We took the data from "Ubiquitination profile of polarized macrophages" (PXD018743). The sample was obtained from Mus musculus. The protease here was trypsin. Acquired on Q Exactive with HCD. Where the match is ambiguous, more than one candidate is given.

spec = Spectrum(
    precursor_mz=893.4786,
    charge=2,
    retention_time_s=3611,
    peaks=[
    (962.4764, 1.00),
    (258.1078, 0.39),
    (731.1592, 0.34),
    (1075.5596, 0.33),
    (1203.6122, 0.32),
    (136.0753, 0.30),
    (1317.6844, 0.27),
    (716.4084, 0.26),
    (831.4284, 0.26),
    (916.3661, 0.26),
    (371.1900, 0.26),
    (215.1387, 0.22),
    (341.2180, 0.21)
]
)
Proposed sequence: VLQELQLMDAEVK[GG]R - 90%
Modifications: a diglycine remnant of ubiquitin on K13 | Error: -1.6 ppm | Intensity explained: 69% | Bonds covered: 6 of 13 | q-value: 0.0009 | Species: Mus musculus | Observed mass: 1784.943 Da
Ions assigned: 258.11 int(QE), 341.22 b3, 371.19 int(LQE), 716.41 y5, 831.43 y6, 962.48 y7, 1075.56 y8, 1203.61 y9